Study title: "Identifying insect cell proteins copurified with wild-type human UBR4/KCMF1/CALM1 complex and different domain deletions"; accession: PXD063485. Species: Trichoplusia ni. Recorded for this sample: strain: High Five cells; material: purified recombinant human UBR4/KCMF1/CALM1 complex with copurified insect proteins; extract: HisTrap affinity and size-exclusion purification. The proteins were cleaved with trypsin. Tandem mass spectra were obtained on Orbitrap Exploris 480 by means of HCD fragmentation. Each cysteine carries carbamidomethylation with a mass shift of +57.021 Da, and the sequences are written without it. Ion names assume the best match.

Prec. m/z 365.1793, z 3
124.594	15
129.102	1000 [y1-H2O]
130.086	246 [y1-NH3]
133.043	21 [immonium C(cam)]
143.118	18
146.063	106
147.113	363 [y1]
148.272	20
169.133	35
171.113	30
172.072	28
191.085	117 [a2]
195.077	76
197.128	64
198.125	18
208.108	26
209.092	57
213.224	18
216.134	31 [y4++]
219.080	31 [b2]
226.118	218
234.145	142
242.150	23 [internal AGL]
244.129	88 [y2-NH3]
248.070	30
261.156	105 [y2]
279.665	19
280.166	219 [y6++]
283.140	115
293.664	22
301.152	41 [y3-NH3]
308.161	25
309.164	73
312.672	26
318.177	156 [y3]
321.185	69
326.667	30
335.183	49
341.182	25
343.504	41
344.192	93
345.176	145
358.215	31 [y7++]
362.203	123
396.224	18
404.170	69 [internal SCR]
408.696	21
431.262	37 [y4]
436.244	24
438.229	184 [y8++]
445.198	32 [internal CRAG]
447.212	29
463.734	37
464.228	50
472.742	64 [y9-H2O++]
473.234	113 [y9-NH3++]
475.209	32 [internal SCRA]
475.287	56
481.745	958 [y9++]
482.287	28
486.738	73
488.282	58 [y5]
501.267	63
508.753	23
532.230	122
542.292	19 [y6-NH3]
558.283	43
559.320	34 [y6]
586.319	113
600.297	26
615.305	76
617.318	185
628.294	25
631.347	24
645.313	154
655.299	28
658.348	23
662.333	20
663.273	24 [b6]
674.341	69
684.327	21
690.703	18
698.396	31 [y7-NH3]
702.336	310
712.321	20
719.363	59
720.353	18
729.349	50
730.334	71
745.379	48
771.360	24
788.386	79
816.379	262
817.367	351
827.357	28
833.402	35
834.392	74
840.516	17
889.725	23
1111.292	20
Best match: MSCRAGLGNK
Certainty: 99%
Chemical formula: C42H76N16O14S2; Error: -0.7 ppm; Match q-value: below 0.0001